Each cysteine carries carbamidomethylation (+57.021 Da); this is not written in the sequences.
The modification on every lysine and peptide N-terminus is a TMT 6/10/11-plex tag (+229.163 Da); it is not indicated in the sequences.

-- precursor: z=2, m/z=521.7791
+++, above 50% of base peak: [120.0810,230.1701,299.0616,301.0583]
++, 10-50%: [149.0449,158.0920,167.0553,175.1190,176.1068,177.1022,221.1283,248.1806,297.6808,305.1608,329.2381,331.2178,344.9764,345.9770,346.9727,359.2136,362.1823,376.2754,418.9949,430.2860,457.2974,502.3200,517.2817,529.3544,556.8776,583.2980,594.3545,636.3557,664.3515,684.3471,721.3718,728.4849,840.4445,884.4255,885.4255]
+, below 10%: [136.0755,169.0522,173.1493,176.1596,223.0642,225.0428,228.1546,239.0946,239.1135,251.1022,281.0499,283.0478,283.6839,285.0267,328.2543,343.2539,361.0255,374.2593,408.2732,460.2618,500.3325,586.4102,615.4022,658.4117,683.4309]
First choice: ETGFGFR
Estimated probability: 0.99
Other candidates: none
Modified residues: only the fixed ones
Calculated mass: 1041.5446 Da
Explained intensity: 37%
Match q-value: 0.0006
Measured neutral mass: 1041.544 Da
Stretches of unproven order: none
Interpreted peaks: 120.08 = Imm-F; 158.09 = y1-NH3; 175.12 = y1; 230.17 = intact tag; 305.16 = y2-NH3; 331.22 = a1; 359.21 = b1; 362.18 = y3-NH3; 460.26 = b2; 517.28 = b3; 583.30 = y5; 636.36 = a4; 664.35 = b4; 684.35 = y6; 721.37 = b5

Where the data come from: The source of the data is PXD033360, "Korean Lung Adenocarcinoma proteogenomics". Sample origin: Homo sapiens. Conditions of this sample: material: lung tissue; clinical group: never-smoker lung adenocarcinoma without EGFR or ALK alteration; extract: tryptic peptides, high-pH reversed-phase fraction, global proteome; fraction: 15. Proteolytic enzyme: trypsin. Fragmentation: HCD; instrument: Q Exactive.